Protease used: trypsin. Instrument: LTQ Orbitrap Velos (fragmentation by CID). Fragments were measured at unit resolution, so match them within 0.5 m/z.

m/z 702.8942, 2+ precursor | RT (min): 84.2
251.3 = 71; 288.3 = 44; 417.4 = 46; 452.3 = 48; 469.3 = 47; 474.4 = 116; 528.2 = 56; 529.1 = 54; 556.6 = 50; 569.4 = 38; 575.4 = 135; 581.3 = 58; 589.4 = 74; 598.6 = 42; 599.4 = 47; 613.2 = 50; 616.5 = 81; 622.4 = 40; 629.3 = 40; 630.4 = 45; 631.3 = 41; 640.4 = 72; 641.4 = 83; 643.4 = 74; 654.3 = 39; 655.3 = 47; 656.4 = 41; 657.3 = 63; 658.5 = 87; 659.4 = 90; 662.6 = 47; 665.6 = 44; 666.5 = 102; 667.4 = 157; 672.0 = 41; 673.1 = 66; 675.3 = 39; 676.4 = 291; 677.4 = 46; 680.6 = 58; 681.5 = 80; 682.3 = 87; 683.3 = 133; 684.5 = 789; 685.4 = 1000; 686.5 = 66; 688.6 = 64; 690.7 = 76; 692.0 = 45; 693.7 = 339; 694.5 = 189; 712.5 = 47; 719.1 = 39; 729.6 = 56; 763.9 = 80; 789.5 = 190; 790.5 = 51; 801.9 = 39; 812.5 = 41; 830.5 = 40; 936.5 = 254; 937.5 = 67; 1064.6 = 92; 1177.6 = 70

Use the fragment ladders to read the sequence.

Taking the precursor at m/z 702.8942 with its charge of 2+, we get a neutral mass of 1403.774 Da.

y series | from C-terminus | start H2O + H+ (19.018):
y2 288.3: +269.3 = tentatively L/I + R, order unknown
y3 417.4: +129.1 = E
y4 474.4: +57.0 = G
y5 575.4: +101.0 = T
y6 676.4: +101.0 = T
y7 789.5: +113.1 = L/I
y8 936.5: +147.0 = F
y9 1064.6: +128.1 = K/Q
y10 1177.6: +113.0 = L/I
From the final y ion to the whole peptide (MH+): 227.2 = tentatively A + R, or K/Q + V, or L/I + N, order unknown

The b-ion series, read from the N-terminus, with a start of 1.007 (one proton):
b? 469.3: +468.3 = an open gap
b? 616.5: +147.2 = F
b? 729.6: +113.1 = L/I
b? 830.5: +100.9 = T

What the steps support is {227.2}L(K/Q)FLTTGE{269.3}; they leave the rest open. L = Leu or Ile.

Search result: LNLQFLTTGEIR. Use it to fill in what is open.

- LN: calculated 227.127, observed 227.2
- IR: calculated 269.185, observed 269.3
Total: 1403.777 Da calculated, 1403.774 Da from the precursor.

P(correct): 99%
Fragment assignments: 693.7 p-H2O++ | 676.4 y6 | 936.5 y8 | 789.5 y7 | 575.4 y5 | 474.4 y4 | 1064.6 y9 | 659.4 y6-NH3 | 616.5 b5 | 589.4 y10++ | 1177.6 y10 | 937.5 y8 isotope | 729.6 b6 | 790.5 y7 isotope | 452.3 b4-NH3 | 599.4 b5-NH3 | 712.5 b6-NH3 | 469.3 b4 | 417.4 y3 | 677.4 y6 isotope | 288.3 y2 | 812.5 b7-H2O | 830.5 b7